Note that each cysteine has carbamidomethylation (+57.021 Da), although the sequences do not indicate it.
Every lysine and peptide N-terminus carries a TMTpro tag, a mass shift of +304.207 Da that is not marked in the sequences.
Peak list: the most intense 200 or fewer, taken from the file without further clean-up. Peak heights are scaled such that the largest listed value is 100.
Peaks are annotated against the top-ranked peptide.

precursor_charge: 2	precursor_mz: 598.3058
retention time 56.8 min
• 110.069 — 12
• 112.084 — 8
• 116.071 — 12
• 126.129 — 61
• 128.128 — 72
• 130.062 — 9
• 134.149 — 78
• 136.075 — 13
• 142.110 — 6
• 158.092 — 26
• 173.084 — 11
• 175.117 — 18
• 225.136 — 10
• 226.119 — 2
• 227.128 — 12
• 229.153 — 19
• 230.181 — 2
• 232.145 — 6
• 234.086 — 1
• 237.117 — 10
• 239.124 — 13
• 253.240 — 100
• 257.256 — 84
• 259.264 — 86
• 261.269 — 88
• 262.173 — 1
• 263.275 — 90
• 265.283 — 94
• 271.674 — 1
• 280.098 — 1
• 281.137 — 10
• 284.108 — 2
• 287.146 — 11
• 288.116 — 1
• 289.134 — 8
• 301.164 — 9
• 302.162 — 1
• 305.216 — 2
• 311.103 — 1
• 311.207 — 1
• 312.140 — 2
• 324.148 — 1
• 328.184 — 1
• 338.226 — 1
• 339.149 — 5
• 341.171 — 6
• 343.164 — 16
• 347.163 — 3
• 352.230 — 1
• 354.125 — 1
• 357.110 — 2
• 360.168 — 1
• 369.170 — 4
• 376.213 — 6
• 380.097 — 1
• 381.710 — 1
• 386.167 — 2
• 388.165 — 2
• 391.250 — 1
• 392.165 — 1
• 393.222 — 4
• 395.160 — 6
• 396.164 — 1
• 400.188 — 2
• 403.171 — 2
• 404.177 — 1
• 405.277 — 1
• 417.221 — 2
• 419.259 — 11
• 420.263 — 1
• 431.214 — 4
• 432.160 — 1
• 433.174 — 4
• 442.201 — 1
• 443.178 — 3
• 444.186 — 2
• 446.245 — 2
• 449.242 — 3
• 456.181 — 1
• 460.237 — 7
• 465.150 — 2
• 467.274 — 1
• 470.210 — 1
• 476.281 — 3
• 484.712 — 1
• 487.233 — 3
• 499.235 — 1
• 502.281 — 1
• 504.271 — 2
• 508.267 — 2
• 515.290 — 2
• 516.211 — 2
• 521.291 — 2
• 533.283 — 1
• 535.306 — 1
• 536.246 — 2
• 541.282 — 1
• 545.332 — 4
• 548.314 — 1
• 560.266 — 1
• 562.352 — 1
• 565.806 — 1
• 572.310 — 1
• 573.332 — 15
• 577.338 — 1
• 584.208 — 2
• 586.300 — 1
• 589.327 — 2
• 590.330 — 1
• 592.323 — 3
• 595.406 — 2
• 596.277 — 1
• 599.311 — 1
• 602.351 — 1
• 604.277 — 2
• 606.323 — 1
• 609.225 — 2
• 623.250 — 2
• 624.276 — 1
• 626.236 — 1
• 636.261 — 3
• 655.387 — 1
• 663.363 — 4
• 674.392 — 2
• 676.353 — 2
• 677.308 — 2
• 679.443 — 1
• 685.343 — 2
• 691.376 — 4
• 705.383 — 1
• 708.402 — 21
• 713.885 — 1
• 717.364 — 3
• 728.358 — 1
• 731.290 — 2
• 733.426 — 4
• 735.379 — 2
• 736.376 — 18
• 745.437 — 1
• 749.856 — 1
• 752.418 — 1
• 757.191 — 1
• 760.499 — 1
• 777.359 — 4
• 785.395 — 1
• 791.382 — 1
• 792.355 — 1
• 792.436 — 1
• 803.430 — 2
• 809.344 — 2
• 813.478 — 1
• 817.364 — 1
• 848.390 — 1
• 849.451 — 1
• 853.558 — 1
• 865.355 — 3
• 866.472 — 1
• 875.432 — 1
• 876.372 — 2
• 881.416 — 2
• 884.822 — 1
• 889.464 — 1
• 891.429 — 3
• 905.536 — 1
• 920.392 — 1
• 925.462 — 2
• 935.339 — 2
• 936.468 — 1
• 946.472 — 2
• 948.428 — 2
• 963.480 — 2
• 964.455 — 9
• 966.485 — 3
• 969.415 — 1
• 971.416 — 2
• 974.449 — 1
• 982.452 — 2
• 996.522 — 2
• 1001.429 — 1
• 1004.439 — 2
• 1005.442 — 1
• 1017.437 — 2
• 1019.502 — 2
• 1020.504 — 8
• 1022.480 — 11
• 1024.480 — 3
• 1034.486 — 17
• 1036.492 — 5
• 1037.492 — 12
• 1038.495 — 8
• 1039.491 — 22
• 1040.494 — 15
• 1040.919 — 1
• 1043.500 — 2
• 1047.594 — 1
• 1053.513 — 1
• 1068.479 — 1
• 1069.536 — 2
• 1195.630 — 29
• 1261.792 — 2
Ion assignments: y1 +R = 175.12 | y2 +G = 232.15 | y3 +D = 347.16 | y7 = 777.36 | b1 +N = 419.26 | b2 +G = 476.28 | b4 +ME = 736.38 | b5 +L = 849.45 | b6 +D = 964.46 | y1-17 = 158.09 | b6-18 = 946.47 | tag ion = 305.22 | tag reporter = 126.13 | tag reporter = 128.13 | tag reporter = 134.15 | b1 13C = 420.26
Candidates:
1) NGMELDGR	0.50
Precursor neutral mass: 1194.597 Da

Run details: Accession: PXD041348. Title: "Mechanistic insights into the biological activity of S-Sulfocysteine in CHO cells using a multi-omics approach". The material is from Cricetulus griseus. Recorded for this sample: run type: fraction series; strain: CHO-K1 GS; material: cells; extract: tryptic peptides, high pH reversed-phase fraction; fraction: fraction 1. Peptides were generated by digestion with trypsin. Instrument used: timsTOF Pro.